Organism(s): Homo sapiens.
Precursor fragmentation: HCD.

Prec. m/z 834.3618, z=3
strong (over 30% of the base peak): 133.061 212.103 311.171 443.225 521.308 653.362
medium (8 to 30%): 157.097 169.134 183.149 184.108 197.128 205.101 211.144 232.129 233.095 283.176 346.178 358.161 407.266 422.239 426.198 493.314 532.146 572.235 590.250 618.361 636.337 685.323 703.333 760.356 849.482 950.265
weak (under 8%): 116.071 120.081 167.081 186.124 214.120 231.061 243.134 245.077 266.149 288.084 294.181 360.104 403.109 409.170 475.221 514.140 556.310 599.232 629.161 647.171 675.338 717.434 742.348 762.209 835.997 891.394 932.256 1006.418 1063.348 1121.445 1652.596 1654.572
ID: TMLEDLGMDDEGDDDPVPLPNVN
How sure: 99%
Mods: none | Calculated monoisotopic mass: 2500.0622 Da | Precursor mass error: +0.6 ppm | Bonds covered: 15 of 22 | Protein match: S-phase kinase-associated protein 1 (SKP1, P63208) | Residues: 29-51 | Stretches of unproven order: T1-M2, E11-D15, P16-V17, P20-N21
Marked peaks:
- y1+, 133.061
- int PV-CO, 169.134
- int PL-CO, 183.149
- int PN-CO, 184.108
- int PV, 197.128
- a2+, 205.101
- int PL, 211.144
- int PN, 212.103
- y2-H2O+, 214.120
- int DD, 231.061
- y2+, 232.129
- b2+, 233.095
- int LE, 243.134
- int ED, 245.077
- int GDD, 288.084
- int PVP, 294.181
- int PNV, 311.171
- b3+, 346.178
- int LED, 358.161
- int DDE, 360.104
- int GDDD, 403.109
- int PVPL, 407.266
- int PLPN, 422.239
- y4-NH3+, 426.198
- y4+, 443.225
- b4+, 475.221
- int PLPNV, 521.308
- y5+, 556.310
- b5-H2O+, 572.235
- b5+, 590.250
- int PVPLPN, 618.361
- y6-NH3+, 636.337
- y6+, 653.362
- a6+, 675.338
- b6-H2O+, 685.323
- b6+, 703.333
- b7-H2O+, 742.348
- b7+, 760.356
- y8+, 849.482
- b8+, 891.394
- b9+, 1006.418
- b10+, 1121.445
- b15+, 1652.596